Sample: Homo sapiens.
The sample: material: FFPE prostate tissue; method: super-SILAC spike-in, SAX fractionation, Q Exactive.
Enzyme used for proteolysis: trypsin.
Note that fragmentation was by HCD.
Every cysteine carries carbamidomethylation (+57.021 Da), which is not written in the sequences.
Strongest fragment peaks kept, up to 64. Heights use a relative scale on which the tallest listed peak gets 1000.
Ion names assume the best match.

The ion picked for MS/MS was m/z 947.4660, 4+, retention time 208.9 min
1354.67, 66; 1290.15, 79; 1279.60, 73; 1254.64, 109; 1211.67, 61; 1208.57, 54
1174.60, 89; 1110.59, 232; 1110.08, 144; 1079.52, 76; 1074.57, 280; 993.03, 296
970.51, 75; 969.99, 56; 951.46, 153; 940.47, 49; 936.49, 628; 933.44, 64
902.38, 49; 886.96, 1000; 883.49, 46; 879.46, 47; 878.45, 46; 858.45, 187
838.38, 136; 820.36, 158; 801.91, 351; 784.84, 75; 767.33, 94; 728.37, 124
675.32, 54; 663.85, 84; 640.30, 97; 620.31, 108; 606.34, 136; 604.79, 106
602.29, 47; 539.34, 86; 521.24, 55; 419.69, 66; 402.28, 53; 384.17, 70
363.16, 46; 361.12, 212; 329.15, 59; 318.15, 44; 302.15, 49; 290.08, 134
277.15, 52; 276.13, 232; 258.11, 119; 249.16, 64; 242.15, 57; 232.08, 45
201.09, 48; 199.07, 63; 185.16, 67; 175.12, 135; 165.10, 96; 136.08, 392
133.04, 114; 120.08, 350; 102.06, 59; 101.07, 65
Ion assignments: immonium Q 101.07, immonium E 102.06, immonium F 120.08, immonium C(cam) 133.04, immonium Y 136.08, y1 175.12, EA internal 201.09, AC internal 232.08, LQ internal 242.15, YL-28 internal 249.16, QE internal 258.11, b2 276.13, YL internal 277.15, CE internal 290.08, QEA internal 329.15, EAC internal 361.12, b3 363.16, b5 521.24, b6-18 602.29, y10(2+) 606.34, b6 620.31, y11(2+) 663.85, y12(2+) 728.37, y13(2+) 801.91, y14(2+) 858.45, y7 883.49, y15(2+) 886.96, y16(2+) 936.49, y24(3+) 951.46, y17(2+) 993.03, y18(2+) 1074.57, y10 1211.67
Proposed peptides:
- FQSSAVMALQEACESYLVGLFEDTNLCVIHAKR | firm
PTMs: only the fixed ones | Molecular formula: C165H260N44O52S3 | Calculated monoisotopic mass: 3785.8215 Da | Error: +3.5 ppm | Matched intensity: 69% | Cleavages seen: 16 of 32 | Source protein: Histone H3.1t (H3-4, Q16695) | Residues: 85-117 | Protein's organism: Homo sapiens | Measured neutral mass: 3785.835 Da | Order not fixed by the main ion series: F1-Q2, S4-A5, M7-L9, Q10-S15, T24-L26, C27-K32